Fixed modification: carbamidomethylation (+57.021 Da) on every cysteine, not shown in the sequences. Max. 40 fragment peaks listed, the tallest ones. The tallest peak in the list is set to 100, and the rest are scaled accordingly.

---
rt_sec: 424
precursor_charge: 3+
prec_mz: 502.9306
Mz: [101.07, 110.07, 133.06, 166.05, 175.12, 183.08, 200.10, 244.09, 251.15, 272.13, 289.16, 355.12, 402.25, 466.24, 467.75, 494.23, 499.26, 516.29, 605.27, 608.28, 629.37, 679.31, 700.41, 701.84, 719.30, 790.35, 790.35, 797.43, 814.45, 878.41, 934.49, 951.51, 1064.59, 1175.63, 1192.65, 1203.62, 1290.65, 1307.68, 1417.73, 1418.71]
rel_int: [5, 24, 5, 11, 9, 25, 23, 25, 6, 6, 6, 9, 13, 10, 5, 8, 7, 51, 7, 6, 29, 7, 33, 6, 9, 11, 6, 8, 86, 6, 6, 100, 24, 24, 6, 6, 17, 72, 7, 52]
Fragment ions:
y(1)	175.12
y(2)	289.16
y(3)	402.25
y(4)	516.29
y(5)	629.37
y(6)	700.41
y(7)	814.45
y(8)	951.51
y(9)	1064.59
y(10)	1192.65
y(11)	1307.68
b(2)	200.10
b(8)	878.41
y(2)-NH3	272.13
y(4)-NH3	499.26
y(7)-NH3	797.43
y(8)-NH3	934.49
y(8)-NH3++	467.75
y(10)-NH3	1175.63
y(11)-NH3	1290.65
y(12)-H2O	1417.73
y(12)-NH3	1418.71
b(2)-NH3	183.08
b(7)-NH3	790.35
internal-QD	244.09
internal-LH	251.15
internal-DQLH	494.23
Q immonium	101.07
H immonium	110.07
Candidates, best first:
1) AQDQLHNALNLNR, secure
PTMs: none
Chemical formula: C62H103N23O21
Calculated monoisotopic mass: 1505.7699 Da
Explained intensity: 89%
Backbone bonds with an ion: 11 of 12
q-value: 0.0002
Observed mass: 1505.770 Da
Order taken from the database: A1-Q2

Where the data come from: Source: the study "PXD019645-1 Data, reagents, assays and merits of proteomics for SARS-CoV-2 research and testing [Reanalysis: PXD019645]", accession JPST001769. Peptides were produced with trypsin as the protease. MS/MS acquired on Orbitrap Fusion Lumos.